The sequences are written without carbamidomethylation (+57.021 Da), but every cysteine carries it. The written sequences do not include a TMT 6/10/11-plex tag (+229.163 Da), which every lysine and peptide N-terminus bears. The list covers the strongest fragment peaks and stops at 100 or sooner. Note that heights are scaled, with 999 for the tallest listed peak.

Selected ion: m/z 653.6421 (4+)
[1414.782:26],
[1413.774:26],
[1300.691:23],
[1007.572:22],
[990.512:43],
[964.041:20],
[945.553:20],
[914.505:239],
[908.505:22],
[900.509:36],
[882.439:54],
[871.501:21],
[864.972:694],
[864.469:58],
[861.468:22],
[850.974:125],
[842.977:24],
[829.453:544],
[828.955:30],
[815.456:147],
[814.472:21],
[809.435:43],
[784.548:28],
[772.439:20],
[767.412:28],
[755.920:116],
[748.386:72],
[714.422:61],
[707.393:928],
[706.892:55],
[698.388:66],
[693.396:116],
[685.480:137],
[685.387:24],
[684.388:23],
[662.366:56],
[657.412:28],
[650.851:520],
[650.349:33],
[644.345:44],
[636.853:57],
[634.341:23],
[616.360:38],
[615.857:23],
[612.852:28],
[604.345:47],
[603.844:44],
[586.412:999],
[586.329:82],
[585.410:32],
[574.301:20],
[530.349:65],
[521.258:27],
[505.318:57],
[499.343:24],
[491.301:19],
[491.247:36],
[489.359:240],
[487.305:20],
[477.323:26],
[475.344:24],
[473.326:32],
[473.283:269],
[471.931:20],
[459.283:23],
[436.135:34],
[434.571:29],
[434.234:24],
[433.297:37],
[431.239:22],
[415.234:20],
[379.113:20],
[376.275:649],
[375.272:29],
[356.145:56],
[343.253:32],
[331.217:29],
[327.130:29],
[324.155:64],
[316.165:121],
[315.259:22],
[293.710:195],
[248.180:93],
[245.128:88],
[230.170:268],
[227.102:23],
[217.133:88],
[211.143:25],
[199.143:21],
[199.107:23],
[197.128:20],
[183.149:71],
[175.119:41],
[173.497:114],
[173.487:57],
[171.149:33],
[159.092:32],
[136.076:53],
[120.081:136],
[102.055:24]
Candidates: {"TCPKPEELPFAVVVPLK": "99%"}
Precursor error: -1.3 ppm | Explained intensity: 73% | Cleavages seen: 14 of 16 | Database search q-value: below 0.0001 | Precursor neutral mass: 2610.539 Da | Residues the ladder does not order: P3-K4, P5-E6
Peak labels: y1 376.275 | y2 489.359 | y3 586.412 | y3²⁺ 293.710 | y4 685.480 | y5 784.548 | b1 331.217 | b2 491.247 | b4 945.553 | b4²⁺ 473.283 | b6²⁺ 586.329 | b7 1300.691 | b7²⁺ 650.851 | b8 1413.774 | b8²⁺ 707.393 | b9²⁺ 755.920 | b10²⁺ 829.453 | b11²⁺ 864.972 | b12²⁺ 914.505 | b13²⁺ 964.041 | b8-H2O²⁺ 698.388 | int VV-CO 171.149 | int LP-CO 183.149 | int VP 197.128 | int PE-CO 199.107 | int VV 199.143 | int LP 211.143 | int PF-CO 217.133 | int PE 227.102 | int PF 245.128 | int PFA 316.165 | int PEE 356.145 | int PFAV 415.234 | E immonium 102.055 | F immonium 120.081 | whole tag 230.170 | b8 M+1 1414.782

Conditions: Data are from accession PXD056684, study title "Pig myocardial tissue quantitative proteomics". The sample analysed here came from Sus scrofa domesticus. Recorded for this sample: strain: Large White; material: myocardial tissue. Digestion protease: trypsin. Note that the data were acquired on Orbitrap Fusion with HCD fragmentation.